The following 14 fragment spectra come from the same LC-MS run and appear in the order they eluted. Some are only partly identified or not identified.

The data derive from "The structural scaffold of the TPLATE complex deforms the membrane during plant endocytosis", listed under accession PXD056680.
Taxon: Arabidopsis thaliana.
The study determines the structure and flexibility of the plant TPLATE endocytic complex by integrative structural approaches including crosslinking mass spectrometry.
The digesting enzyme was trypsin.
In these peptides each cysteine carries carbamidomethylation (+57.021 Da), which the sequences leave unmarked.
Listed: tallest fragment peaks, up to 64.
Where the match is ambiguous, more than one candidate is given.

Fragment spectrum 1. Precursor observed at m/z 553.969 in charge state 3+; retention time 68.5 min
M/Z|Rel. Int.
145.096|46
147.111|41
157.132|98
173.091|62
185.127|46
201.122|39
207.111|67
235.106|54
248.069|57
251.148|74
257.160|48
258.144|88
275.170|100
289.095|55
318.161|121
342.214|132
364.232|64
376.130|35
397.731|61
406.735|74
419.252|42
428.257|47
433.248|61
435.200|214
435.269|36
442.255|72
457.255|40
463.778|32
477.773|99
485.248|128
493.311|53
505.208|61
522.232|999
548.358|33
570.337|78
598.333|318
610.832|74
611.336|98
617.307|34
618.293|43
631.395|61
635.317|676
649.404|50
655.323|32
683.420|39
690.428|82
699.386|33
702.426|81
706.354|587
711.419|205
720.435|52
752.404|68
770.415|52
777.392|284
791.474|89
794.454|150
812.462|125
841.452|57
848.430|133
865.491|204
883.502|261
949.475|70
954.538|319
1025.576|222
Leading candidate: YAIHLITAAALSCQK [99%]
Modifications: only the fixed ones; Molecular formula: C74H122N20O21S; Matched intensity: 85%
Peak labels: int(TA-CO) = 145.096 | y1 = 147.111 | int(AI-CO) = 157.132 | int(TA) = 173.091 | int(AI) = 185.127 | int(LS) = 201.122 | a2 = 207.111 | b2 = 235.106 | int(SC) = 248.069 | int(IH) = 251.148 | y2-H2O = 257.160 | y2-NH3 = 258.144 | y2 = 275.170 | int(CQ) = 289.095 | y5 2+ = 318.161 | int(IHL) = 364.232 | int(SCQ) = 376.130 | b7-H2O 2+ = 397.731 | b7 2+ = 406.735 | b8-H2O 2+ = 433.248 | y3 = 435.200 | int(AIHL) = 435.269 | b8 2+ = 442.255 | a4 = 457.255 | b9 2+ = 477.773 | b4 = 485.248 | y4-NH3 = 505.208 | y4 = 522.232 | a5 = 570.337 | b5 = 598.333 | y5-H2O = 617.307 | y5-NH3 = 618.293 | y5 = 635.317 | a6 = 683.420 | y6 = 706.354 | b6 = 711.419 | y7 = 777.392 | b7-H2O = 794.454 | b7 = 812.462 | y8 = 848.430 | b8-H2O = 865.491 | b8 = 883.502 | y9 = 949.475 | b9 = 954.538 | b10 = 1025.576

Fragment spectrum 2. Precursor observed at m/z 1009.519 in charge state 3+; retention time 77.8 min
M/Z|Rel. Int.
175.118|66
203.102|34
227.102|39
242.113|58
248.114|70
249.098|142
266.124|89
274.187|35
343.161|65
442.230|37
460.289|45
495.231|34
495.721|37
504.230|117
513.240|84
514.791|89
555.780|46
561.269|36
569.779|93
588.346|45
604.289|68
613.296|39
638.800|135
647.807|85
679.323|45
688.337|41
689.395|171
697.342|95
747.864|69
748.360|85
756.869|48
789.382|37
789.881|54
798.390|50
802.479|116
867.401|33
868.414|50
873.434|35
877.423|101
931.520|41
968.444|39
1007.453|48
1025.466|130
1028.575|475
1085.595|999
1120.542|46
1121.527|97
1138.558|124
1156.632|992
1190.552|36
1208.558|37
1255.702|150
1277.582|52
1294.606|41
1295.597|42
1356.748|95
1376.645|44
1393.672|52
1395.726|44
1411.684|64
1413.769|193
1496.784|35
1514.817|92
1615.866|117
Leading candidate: QHPTGSASTTGISSVTTGTVAGPEITQSVVR [99%]
Modifications: none; Molecular formula: C126H212N38O48; Matched intensity: 87%
Peak labels: y1 = 175.118 | int(TT) = 203.102 | int(PE) = 227.102 | b2-H2O = 248.114 | b2-NH3 = 249.098 | b2 = 266.124 | y2 = 274.187 | int(PTGS) = 343.161 | y4 = 460.289 | b11 2+ = 513.240 | y9 2+ = 514.791 | b12-NH3 2+ = 561.269 | b12 2+ = 569.779 | y5 = 588.346 | b13-H2O 2+ = 604.289 | b13 2+ = 613.296 | b14-H2O 2+ = 647.807 | b7 = 679.323 | y6 = 689.395 | b15-H2O 2+ = 697.342 | b16-H2O 2+ = 747.864 | b16-NH3 2+ = 748.360 | b16 2+ = 756.869 | b17-H2O 2+ = 798.390 | y7 = 802.479 | b9 = 867.401 | b19-H2O 2+ = 877.423 | y8 = 931.520 | b10 = 968.444 | b11-H2O = 1007.453 | b11 = 1025.466 | y9 = 1028.575 | y10 = 1085.595 | b12-H2O = 1120.542 | b12-NH3 = 1121.527 | b12 = 1138.558 | y11 = 1156.632 | b13-NH3 = 1208.558 | y12 = 1255.702 | b14-H2O = 1294.606 | b14-NH3 = 1295.597 | y13 = 1356.748 | b15-H2O = 1393.672 | b15 = 1411.684 | y14 = 1413.769 | y15 = 1514.817 | y16 = 1615.866

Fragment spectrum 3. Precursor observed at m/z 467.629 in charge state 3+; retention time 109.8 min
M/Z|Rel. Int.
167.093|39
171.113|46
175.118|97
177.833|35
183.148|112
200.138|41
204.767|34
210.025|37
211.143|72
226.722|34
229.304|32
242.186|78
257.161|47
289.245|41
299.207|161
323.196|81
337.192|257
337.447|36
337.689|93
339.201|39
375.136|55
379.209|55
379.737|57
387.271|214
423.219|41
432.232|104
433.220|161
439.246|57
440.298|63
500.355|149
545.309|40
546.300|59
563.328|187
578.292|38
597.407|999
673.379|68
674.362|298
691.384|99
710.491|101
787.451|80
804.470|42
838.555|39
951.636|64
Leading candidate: QAIHLQIPILVR [99%]
Modifications: none; Molecular formula: C65H113N19O15; Matched intensity: 78%
Peak labels: y1 = 175.118 | int(IP-CO) = 183.148 | int(IP) = 211.143 | y2-NH3 = 257.161 | y5 2+ = 299.207 | b6-H2O 2+ = 337.192 | int(QIP) = 339.201 | int(HLQ) = 379.209 | y3 = 387.271 | b4-H2O = 432.232 | b4-NH3 = 433.220 | y4 = 500.355 | b5-NH3 = 546.300 | b5 = 563.328 | y5 = 597.407 | b6-H2O = 673.379 | b6-NH3 = 674.362 | b6 = 691.384 | y6 = 710.491 | b7-NH3 = 787.451 | b7 = 804.470 | y7 = 838.555 | y8 = 951.636

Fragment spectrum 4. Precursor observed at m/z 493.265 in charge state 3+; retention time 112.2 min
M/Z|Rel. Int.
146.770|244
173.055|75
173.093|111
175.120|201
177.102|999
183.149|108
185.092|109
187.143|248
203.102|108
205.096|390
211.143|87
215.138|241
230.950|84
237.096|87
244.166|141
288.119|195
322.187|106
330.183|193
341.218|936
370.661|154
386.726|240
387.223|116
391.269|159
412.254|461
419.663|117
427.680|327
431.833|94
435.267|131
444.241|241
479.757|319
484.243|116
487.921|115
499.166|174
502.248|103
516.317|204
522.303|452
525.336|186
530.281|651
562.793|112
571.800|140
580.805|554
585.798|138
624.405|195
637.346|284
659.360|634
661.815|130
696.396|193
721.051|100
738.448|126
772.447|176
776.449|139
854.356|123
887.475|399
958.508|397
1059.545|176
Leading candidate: GFLTTADIHSLFR [99%]
Modifications: none; Molecular formula: C68H104N18O19; Matched intensity: 60%
Peak labels: int(TA) = 173.093 | y1 = 175.120 | a2 = 177.102 | int(TT-H2O) = 185.092 | int(LT-CO) = 187.143 | int(TT) = 203.102 | b2 = 205.096 | int(LT) = 215.138 | int(TAD) = 288.119 | y2 = 322.187 | y5 2+ = 330.183 | y6 2+ = 386.726 | int(LTTA) = 387.223 | y3 = 435.267 | y7 2+ = 444.241 | y8 2+ = 479.757 | y4 = 522.303 | y9 2+ = 530.281 | y10-H2O 2+ = 571.800 | y10 2+ = 580.805 | y11 2+ = 637.346 | y5 = 659.360 | y6 = 772.447 | y7 = 887.475 | y8 = 958.508 | y9 = 1059.545

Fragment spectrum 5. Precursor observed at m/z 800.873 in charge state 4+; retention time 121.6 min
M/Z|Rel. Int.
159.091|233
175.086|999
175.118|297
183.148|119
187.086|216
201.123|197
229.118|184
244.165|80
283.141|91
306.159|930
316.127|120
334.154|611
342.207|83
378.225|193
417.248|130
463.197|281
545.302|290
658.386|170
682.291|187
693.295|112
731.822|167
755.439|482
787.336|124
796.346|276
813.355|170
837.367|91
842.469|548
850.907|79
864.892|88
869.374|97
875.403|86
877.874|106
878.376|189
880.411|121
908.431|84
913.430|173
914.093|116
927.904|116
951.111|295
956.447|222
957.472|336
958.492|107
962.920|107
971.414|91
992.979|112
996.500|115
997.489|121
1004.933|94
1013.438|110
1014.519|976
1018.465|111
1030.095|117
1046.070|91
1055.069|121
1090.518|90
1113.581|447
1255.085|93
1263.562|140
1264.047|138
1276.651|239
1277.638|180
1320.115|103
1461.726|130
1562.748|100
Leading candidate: FWEVICDEHGIDHTGQYVGDSPLQLER [99%]
Modifications: only the fixed ones; Molecular formula: C141H206N38O46S; Matched intensity: 58%
Peak labels: immonium W = 159.091 | y1 = 175.118 | int(EV-CO) = 201.123 | int(EV) = 229.118 | a2 = 306.159 | int(WE) = 316.127 | b2 = 334.154 | y6 2+ = 378.225 | y3 = 417.248 | b3 = 463.197 | y4 = 545.302 | y5 = 658.386 | y6 = 755.439 | y7 = 842.469 | y23 3+ = 880.411 | y24 3+ = 913.430 | y25 3+ = 956.447 | b16 2+ = 962.920 | y18 2+ = 992.979 | y9-H2O = 996.500 | y9-NH3 = 997.489 | y9 = 1014.519 | y26 3+ = 1018.465 | y10 = 1113.581 | y22 2+ = 1263.562 | y11 = 1276.651 | y23 2+ = 1320.115 | y13 = 1461.726

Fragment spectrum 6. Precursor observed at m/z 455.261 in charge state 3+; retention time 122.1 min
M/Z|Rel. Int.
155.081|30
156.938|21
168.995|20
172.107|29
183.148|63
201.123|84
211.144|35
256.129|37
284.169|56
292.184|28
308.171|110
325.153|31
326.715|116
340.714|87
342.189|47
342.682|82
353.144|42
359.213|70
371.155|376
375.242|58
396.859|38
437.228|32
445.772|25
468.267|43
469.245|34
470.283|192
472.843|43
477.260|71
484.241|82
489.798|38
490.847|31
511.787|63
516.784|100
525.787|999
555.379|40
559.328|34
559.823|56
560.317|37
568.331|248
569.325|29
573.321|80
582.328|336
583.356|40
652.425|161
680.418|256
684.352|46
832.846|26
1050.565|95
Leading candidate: SLIASPDLYKTR [70%]
Peak labels: b2 = 201.123 | int(ASP) = 256.129 | y4 2+ = 284.169 | y5 2+ = 340.714 | y9-H2O 2+ = 516.784 | y9 2+ = 525.787 | b6 = 569.325 | y10-H2O 2+ = 573.321 | y10 2+ = 582.328 | y5 = 680.418 | b7 = 684.352 | y9 = 1050.565

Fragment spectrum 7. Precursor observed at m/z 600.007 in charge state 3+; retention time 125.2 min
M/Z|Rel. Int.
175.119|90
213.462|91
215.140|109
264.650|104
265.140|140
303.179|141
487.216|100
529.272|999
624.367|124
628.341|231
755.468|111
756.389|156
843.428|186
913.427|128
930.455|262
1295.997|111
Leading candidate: ITGVIASLLSSQVPEQR [99%]
Modifications: none; Molecular formula: C78H136N22O26; Matched intensity: 87%
Peak labels: y1 = 175.119 | b2 = 215.140 | y4 2+ = 265.140 | y2 = 303.179 | y4 = 529.272 | b7-H2O = 624.367 | y5 = 628.341 | b8 = 755.468 | y6 = 756.389 | y7 = 843.428 | y8-NH3 = 913.427 | y8 = 930.455

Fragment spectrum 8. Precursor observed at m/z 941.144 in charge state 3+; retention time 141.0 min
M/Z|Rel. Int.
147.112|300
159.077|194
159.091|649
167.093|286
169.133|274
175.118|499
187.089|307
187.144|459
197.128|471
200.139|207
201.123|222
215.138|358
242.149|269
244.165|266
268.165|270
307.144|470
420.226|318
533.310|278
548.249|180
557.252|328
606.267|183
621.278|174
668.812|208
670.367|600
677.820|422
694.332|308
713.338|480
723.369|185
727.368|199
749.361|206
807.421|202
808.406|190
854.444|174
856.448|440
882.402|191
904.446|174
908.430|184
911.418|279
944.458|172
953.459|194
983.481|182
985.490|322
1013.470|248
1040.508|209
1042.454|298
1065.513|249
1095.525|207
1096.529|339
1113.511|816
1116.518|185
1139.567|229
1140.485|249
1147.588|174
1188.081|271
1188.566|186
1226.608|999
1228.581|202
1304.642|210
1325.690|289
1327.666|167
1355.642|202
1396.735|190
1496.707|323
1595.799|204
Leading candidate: LTAEETEHMALQAAVLQEWHILCK [99%]
Modifications: only the fixed ones; Molecular formula: C124H197N33O38S2; Matched intensity: 49%
Peak labels: y1 = 147.112 | immonium W = 159.091 | a2 = 187.144 | b2-H2O = 197.128 | b2 = 215.138 | int(LQ) = 242.149 | b3-H2O = 268.165 | y2 = 307.144 | y3 = 420.226 | y4 = 533.310 | b10-H2O 2+ = 548.249 | b10 2+ = 557.252 | b12-H2O 2+ = 668.812 | y5 = 670.367 | b12 2+ = 677.820 | b13 2+ = 713.338 | y6 = 856.448 | b8 = 911.418 | b18 2+ = 983.481 | y7 = 985.490 | b9 = 1042.454 | y8-H2O = 1095.525 | y8-NH3 = 1096.529 | y19 2+ = 1139.567 | y10 = 1325.690 | y11 = 1396.735 | b14 = 1496.707

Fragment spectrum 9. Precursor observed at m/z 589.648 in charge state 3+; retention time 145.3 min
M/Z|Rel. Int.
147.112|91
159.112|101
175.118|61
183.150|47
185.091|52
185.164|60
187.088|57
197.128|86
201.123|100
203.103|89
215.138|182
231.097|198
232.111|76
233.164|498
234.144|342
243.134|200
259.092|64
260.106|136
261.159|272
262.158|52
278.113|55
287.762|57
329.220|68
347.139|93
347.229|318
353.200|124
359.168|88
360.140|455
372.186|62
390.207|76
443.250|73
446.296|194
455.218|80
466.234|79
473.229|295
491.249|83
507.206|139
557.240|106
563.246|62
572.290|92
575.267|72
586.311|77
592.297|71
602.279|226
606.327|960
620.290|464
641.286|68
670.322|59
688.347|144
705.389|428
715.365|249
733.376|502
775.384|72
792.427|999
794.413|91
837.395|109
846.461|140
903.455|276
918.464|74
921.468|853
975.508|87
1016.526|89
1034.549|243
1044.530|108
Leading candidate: FITEEILESVCVLSK [99%]
Modifications: only the fixed ones; Molecular formula: C79H131N17O26S; Matched intensity: 78%
Peak labels: y1 = 147.112 | int(LS) = 201.123 | int(TE-CO) = 203.103 | y4-NH3 2+ = 215.138 | int(TE) = 231.097 | int(VC-CO) = 232.111 | a2 = 233.164 | y2 = 234.144 | int(EI) = 243.134 | int(EE) = 259.092 | int(VC) = 260.106 | b2 = 261.159 | y3-H2O = 329.220 | int(SVC) = 347.139 | y3 = 347.229 | y6 2+ = 353.200 | int(TEE) = 360.140 | int(ILES) = 443.250 | y4 = 446.296 | b4 = 491.249 | a5 = 592.297 | b5-H2O = 602.279 | y5 = 606.327 | b5 = 620.290 | y6 = 705.389 | b6-H2O = 715.365 | b6 = 733.376 | y7 = 792.427 | b7 = 846.461 | y8-H2O = 903.455 | y8 = 921.468 | b8 = 975.508 | y9 = 1034.549 | b9-H2O = 1044.530

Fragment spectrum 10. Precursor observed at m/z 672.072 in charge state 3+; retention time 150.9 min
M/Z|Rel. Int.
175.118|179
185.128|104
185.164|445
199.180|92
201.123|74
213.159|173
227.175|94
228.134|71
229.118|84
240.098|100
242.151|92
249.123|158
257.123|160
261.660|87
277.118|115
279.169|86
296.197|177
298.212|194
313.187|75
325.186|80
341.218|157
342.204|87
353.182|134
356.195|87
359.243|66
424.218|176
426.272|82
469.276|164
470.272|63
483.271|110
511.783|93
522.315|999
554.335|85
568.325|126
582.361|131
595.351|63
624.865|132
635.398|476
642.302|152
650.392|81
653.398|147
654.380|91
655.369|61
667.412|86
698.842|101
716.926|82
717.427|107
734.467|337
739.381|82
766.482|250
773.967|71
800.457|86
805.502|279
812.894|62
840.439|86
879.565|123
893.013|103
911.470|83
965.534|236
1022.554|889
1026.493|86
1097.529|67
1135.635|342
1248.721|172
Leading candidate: IVQQIAILIGCAVLPHLR [99%]
Modifications: only the fixed ones; Molecular formula: C92H160N26O22S; Matched intensity: 73%
Peak labels: y1 = 175.118 | int(IA) = 185.128 | a2 = 185.164 | int(IL-CO) = 199.180 | b2 = 213.159 | int(IL) = 227.175 | int(VQ) = 228.134 | int(QI) = 242.151 | int(QQ) = 257.123 | y4 2+ = 261.660 | int(IAI) = 298.212 | int(QIA) = 313.187 | b3 = 341.218 | int(VQQ) = 356.195 | int(QIAI) = 426.272 | b4 = 469.276 | y8 2+ = 483.271 | y9 2+ = 511.783 | y4 = 522.315 | y10 2+ = 568.325 | b5 = 582.361 | y11 2+ = 624.865 | y5 = 635.398 | b6 = 653.398 | y13 2+ = 716.926 | y13 2+ iso1 = 717.427 | y6 = 734.467 | b7 = 766.482 | y7 = 805.502 | b8 = 879.565 | y16-NH3 2+ = 893.013 | y8 = 965.534 | y9 = 1022.554 | y10 = 1135.635 | y11 = 1248.721

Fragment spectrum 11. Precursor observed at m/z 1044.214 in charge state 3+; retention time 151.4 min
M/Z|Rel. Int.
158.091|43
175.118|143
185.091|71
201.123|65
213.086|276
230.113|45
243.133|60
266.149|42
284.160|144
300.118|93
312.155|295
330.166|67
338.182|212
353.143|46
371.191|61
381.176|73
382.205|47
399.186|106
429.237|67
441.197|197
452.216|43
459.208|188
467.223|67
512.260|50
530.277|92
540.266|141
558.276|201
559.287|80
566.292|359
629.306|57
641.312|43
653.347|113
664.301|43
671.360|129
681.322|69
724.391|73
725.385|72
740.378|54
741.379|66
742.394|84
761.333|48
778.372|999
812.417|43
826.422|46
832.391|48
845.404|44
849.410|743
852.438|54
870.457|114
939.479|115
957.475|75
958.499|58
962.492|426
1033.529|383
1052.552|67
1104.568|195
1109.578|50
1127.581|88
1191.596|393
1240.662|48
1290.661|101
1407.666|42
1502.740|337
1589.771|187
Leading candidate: ESIEVIAQSIGLSTLSPDVSAALAPDVEYR [99%]
Modifications: none; Molecular formula: C137H224N34O49; Matched intensity: 87%
Peak labels: y1-NH3 = 158.091 | y1 = 175.118 | int(SP) = 185.091 | int(SI) = 201.123 | int(PD) = 213.086 | int(SAA) = 230.113 | int(IE) = 243.133 | int(SPD) = 300.118 | b3-H2O = 312.155 | b3 = 330.166 | y2 = 338.182 | y6-NH3 2+ = 381.176 | int(SPDV) = 399.186 | int(SIEV) = 429.237 | b4-H2O = 441.197 | b4 = 459.208 | y3 = 467.223 | a5 = 530.277 | b5-H2O = 540.266 | b5 = 558.276 | y4 = 566.292 | b6-H2O = 653.347 | b6 = 671.360 | y5 = 681.322 | b7-H2O = 724.391 | b7 = 742.394 | y6 = 778.372 | y7-NH3 = 832.391 | y7 = 849.410 | b8-H2O = 852.438 | b8 = 870.457 | b9-H2O = 939.479 | b9 = 957.475 | y8 = 962.492 | y9 = 1033.529 | b10-H2O = 1052.552 | y10 = 1104.568 | b11-H2O = 1109.578 | b11 = 1127.581 | y11 = 1191.596 | b12 = 1240.662 | y12 = 1290.661 | y14 = 1502.740 | y15 = 1589.771

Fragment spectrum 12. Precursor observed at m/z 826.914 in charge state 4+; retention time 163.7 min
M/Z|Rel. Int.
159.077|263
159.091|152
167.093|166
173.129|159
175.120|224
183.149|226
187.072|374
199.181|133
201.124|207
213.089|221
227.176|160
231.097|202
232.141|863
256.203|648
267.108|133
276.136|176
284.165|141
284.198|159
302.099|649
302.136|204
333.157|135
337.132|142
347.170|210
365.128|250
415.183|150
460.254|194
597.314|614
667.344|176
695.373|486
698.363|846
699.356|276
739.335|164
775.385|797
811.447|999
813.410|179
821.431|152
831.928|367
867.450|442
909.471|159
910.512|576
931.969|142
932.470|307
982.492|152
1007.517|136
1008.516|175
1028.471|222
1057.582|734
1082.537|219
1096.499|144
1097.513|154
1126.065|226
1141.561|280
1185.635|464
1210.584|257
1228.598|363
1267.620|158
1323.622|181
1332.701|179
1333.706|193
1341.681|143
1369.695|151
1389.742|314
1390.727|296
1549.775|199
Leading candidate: GEDLFVEHTLSLTEALCGFQFVLTHLDGR [99%]
Modifications: only the fixed ones; Molecular formula: C148H226N38O46S; Matched intensity: 75%
Peak labels: a2 = 159.077 | int(LS-CO) = 173.129 | y1 = 175.120 | b2 = 187.072 | int(LS) = 201.124 | int(TE-H2O) = 213.089 | int(TE) = 231.097 | y2 = 232.141 | int(EH) = 267.108 | int(FQ) = 276.136 | b3 = 302.099 | int(TEA) = 302.136 | int(GFQ) = 333.157 | y3 = 347.170 | int(CGF) = 365.128 | b4 = 415.183 | y4 = 460.254 | y5 = 597.314 | y12 2+ = 695.373 | y6 = 698.363 | y13 2+ = 775.385 | y7 = 811.447 | y14 2+ = 831.928 | y15 2+ = 867.450 | y8 = 910.512 | y16 2+ = 931.969 | y16 2+ iso1 = 932.470 | y17 2+ = 982.492 | b9 = 1028.471 | y9 = 1057.582 | y19 2+ = 1082.537 | b10 = 1141.561 | y10 = 1185.635 | b11-H2O = 1210.584 | b11 = 1228.598 | y11 = 1332.701 | y11 iso1 = 1333.706 | b12 = 1341.681 | y12 = 1389.742 | y13 = 1549.775

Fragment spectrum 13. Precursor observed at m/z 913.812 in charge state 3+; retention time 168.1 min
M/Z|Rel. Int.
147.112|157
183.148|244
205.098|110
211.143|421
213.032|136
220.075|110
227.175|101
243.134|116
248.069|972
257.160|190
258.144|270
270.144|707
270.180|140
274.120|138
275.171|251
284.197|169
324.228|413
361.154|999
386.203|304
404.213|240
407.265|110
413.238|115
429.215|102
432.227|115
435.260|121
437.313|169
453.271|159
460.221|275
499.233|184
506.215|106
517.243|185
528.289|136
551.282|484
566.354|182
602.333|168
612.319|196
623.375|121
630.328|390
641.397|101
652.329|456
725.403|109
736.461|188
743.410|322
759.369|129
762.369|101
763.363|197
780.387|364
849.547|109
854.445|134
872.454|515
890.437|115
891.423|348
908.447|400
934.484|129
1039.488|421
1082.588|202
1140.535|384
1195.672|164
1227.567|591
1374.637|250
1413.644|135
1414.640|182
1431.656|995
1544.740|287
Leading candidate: SCLVGLLEPLLIGFSTMQQTFEQK [99%]
Modifications: only the fixed ones; Molecular formula: C123H199N29O37S2; Matched intensity: 87%
Peak labels: y1 = 147.112 | int(PL-CO) = 183.148 | int(GF) = 205.098 | int(PL) = 211.143 | a2 = 220.075 | int(LL) = 227.175 | int(LE) = 243.134 | b2 = 248.069 | y2-H2O = 257.160 | y2-NH3 = 258.144 | int(LVG) = 270.180 | int(CL) = 274.120 | y2 = 275.171 | int(GLL) = 284.197 | int(PLL) = 324.228 | b3 = 361.154 | y3-H2O = 386.203 | y3 = 404.213 | int(GLLE) = 413.238 | a4 = 432.227 | int(PLLI) = 437.313 | int(LLEP) = 453.271 | b4 = 460.221 | b5-H2O = 499.233 | b5 = 517.243 | y4 = 551.282 | a6 = 602.333 | b6-H2O = 612.319 | b6 = 630.328 | int(PLLIGF) = 641.397 | y5 = 652.329 | b7-H2O = 725.403 | b7 = 743.410 | y6-NH3 = 763.363 | y6 = 780.387 | b8-H2O = 854.445 | b8 = 872.454 | y7-H2O = 890.437 | y7-NH3 = 891.423 | y7 = 908.447 | y16 2+ = 934.484 | y8 = 1039.488 | b10 = 1082.588 | y9 = 1140.535 | b11 = 1195.672 | y10 = 1227.567 | y11 = 1374.637 | y12-H2O = 1413.644 | y12-NH3 = 1414.640 | y12 = 1431.656 | y13 = 1544.740

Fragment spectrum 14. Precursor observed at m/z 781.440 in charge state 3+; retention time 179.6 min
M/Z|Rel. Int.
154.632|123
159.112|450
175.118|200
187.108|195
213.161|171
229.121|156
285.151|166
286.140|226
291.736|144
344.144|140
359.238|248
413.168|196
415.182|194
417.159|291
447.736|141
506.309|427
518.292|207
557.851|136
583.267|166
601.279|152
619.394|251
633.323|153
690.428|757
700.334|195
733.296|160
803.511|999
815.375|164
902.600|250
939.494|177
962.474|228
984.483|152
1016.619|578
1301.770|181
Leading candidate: SVDDLAVDILDAVNVLALFIAR [99%]
Modifications: none; Molecular formula: C106H176N26O33; Matched intensity: 69%
Peak labels: a2 = 159.112 | y1 = 175.118 | b2 = 187.108 | int(VL) = 213.161 | int(AVD) = 286.140 | int(DDL) = 344.144 | y3 = 359.238 | int(DDLA) = 415.182 | b4 = 417.159 | y4 = 506.309 | b6-H2O = 583.267 | b6 = 601.279 | y5 = 619.394 | y6 = 690.428 | y7 = 803.511 | b8 = 815.375 | y9 = 1016.619 | y12 = 1301.770